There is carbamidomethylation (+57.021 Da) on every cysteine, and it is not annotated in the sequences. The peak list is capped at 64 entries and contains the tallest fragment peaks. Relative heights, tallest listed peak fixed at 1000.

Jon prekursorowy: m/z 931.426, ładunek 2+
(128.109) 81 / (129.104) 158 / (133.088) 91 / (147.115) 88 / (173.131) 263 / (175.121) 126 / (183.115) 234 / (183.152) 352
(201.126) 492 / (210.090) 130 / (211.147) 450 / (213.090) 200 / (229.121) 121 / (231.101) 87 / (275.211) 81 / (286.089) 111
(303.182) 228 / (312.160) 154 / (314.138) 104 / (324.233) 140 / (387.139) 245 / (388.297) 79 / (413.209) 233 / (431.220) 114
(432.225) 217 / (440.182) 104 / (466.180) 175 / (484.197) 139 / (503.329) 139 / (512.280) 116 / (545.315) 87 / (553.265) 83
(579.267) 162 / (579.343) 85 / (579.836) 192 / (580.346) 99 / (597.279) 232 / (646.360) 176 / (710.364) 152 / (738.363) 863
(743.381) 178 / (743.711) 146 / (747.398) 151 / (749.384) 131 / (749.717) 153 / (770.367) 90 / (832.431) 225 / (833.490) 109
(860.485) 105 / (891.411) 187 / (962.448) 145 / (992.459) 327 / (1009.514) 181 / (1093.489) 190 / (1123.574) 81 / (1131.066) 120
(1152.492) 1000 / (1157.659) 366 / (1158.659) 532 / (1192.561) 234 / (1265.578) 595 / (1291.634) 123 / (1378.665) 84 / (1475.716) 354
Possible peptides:
* N[Ammonia-loss]GMTPIICCGETLEQR, medium
Peak assignments:
y1: 175.121
int(PI-CO): 183.152
int(PI): 211.147
int(ET-H2O): 213.090
int(ET): 231.101
b3: 286.089
y2: 303.182
int(PII): 324.233
b4: 387.139
y3: 432.225
b5-H2O: 466.180
b5: 484.197
y4: 545.315
b6-H2O: 579.267
b6: 597.279
y5: 646.360
b7: 710.364
y12^2: 738.363
y7: 832.431
y8: 992.459
y9: 1152.492
y10: 1265.578
y11: 1378.665
y12: 1475.716

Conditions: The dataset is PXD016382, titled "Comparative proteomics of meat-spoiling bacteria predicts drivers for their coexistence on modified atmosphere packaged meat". The sample: material: bacterial cells; medium: meat simulation medium; time: exponential growth phase. Enzyme used for proteolysis: trypsin. The instrument in this experiment was Q Exactive HF-X; ions were fragmented by HCD.